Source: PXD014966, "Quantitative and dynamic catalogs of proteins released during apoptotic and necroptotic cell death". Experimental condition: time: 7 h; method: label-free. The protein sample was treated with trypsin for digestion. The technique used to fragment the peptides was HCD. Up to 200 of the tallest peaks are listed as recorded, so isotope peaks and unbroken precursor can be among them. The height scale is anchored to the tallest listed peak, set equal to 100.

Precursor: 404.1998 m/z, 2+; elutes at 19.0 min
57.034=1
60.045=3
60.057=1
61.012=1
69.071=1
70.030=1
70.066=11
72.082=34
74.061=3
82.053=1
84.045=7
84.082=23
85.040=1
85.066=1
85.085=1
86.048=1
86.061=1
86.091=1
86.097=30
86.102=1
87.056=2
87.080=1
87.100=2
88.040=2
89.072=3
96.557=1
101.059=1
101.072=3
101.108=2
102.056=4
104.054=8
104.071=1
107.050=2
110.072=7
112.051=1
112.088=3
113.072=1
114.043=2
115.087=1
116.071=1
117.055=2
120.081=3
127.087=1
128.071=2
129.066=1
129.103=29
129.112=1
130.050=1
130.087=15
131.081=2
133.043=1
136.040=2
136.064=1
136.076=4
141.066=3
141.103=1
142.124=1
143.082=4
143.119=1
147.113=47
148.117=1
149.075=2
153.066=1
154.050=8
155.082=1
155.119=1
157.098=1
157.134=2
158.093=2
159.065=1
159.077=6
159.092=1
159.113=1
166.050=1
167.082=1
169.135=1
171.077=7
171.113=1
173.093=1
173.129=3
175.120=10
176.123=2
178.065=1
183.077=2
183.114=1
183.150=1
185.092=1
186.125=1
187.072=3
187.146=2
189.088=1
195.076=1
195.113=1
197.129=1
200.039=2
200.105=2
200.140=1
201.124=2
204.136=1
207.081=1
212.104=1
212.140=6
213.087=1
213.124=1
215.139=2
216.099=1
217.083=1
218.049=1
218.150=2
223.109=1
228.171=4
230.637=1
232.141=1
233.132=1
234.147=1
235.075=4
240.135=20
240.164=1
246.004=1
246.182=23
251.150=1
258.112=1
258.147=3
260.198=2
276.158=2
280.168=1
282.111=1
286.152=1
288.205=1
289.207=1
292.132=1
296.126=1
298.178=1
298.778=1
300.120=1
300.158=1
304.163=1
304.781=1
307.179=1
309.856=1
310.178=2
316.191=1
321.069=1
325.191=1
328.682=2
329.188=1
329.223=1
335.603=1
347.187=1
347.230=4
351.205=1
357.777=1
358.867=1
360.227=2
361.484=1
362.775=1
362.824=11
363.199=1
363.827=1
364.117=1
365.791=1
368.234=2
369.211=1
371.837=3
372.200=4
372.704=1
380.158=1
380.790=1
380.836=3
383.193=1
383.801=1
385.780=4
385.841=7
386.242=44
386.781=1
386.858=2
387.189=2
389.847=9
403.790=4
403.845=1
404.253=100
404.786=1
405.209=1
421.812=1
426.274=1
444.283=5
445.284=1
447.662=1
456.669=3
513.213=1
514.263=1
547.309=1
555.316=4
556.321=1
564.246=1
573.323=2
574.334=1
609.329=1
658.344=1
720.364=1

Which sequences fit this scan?
1) SM[Oxidation]EPSLK, 0.99

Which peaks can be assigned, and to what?
147.113  y1
86.097  Imm-L/I
129.103  y1-H2O
84.082  Imm-K-NH3
130.087  y1-NH3
70.066  Imm-P
104.054  Imm-M
84.045  Imm-E-H2O
171.077  b2-CH4SO
444.283  y4
555.316  y5-H2O
372.200  parent-CH4SO^2
235.075  b2
102.056  Imm-E
347.230  y3
60.045  a1
573.323  y5
101.108  Imm-K
260.198  y2
300.120  b3-CH4SO
372.704  parent-CH4SO^2 isotope
207.081  a2
556.321  y5-H2O isotope
426.274  y4-H2O
445.284  y4 isotope
720.364  y6
148.117  y1 isotope
329.223  y3-H2O
364.117  b3
85.085  Imm-K-NH3 isotope
280.168  int(PSL-H2O)
298.178  int(PSL)

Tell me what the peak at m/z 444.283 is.
The ion y4 gives the peak at m/z 444.283; it corresponds to the last 4 residues (PSLK), charge 1+.

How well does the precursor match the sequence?
The m/z calculates to 404.1995, so the error is +0.8 ppm.

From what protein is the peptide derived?
Nck-associated protein 1-like (NCKAP1L, P55160), residues 50 to 56.